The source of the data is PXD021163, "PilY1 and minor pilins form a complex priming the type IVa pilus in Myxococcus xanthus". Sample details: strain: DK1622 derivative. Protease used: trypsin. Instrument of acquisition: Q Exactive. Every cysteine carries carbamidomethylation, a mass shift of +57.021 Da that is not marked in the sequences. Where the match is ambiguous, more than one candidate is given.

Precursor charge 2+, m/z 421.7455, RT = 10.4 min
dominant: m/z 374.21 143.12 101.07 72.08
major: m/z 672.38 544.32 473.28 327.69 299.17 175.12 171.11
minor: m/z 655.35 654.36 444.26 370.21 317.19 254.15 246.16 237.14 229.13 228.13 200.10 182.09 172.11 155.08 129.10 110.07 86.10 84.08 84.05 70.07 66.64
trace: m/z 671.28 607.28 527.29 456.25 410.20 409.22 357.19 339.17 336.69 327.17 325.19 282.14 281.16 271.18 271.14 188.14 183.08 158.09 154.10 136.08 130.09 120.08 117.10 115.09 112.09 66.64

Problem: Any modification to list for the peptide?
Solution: No, there is none to report.

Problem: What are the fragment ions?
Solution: 72.08 is imm V; 84.05 is imm Q-NH3; 101.07 is imm Q; 112.09 is imm R-NH3; 143.12 is a(2); 158.09 is y(1)-NH3; 171.11 is b(2); 175.12 is y(1); 200.10 is int(QA); 228.13 is int(VQ); 229.13 is y(2)-NH3; 237.14 is y(5)++; 246.16 is y(2); 271.18 is a(3); 281.16 is b(3)-H2O; 282.14 is b(3)-NH3; 299.17 is b(3); 317.19 is y(3); 336.69 is y(7)++; 357.19 is y(4)-NH3; 370.21 is b(4); 374.21 is y(4); 456.25 is y(5)-NH3; 473.28 is y(5); 527.29 is y(6)-NH3; 544.32 is y(6); 655.35 is y(7)-NH3; 672.38 is y(7)

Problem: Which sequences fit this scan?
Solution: {"AVQAVGAAR": "confident, 99%"}